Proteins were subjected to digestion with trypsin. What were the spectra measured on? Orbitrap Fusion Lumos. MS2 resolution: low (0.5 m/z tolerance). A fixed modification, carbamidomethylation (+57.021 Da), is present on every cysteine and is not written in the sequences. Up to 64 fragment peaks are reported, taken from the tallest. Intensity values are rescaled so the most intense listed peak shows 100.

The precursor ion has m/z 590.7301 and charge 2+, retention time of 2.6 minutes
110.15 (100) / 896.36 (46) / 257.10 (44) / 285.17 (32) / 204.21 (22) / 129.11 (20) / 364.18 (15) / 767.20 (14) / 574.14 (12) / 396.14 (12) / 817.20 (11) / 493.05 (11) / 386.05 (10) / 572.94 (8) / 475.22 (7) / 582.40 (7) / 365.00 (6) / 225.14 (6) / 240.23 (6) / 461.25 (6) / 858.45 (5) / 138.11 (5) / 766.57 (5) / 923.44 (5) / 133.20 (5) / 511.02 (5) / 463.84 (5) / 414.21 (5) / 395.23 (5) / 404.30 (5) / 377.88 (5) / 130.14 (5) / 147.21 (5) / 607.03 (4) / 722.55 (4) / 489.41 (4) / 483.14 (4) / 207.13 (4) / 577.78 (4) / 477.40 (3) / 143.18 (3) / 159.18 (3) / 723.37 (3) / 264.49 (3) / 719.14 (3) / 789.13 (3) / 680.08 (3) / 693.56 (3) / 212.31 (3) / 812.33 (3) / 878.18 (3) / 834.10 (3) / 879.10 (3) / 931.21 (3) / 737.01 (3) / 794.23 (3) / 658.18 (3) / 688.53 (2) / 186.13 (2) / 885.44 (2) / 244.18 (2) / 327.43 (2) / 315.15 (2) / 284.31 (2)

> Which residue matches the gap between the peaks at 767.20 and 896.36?
Taking the difference yields 129.16, in agreement with glutamate (E), residue mass 129.04.

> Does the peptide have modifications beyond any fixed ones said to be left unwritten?
None to report.

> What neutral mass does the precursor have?
That works out to 1179.446 Da: (m/z − 1.00728) × 2.

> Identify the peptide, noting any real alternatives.
1. HFECNECGK: 0.99

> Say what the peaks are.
{"147.21": "y1", "204.21": "y2", "364.18": "y3", "493.05": "y4", "767.20": "y6", "896.36": "y7", "285.17": "b2", "414.21": "b3", "574.14": "b4", "817.20": "b6", "129.11": "y1-H2O", "186.13": "y2-H2O", "475.22": "y4-H2O", "396.14": "b3-H2O", "257.10": "a2", "386.05": "a3"}

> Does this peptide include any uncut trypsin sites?
None were missed.

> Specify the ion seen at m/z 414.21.
The m/z 414.21 peak is b3, meaning the first 3 residues (HFE), charge 1+.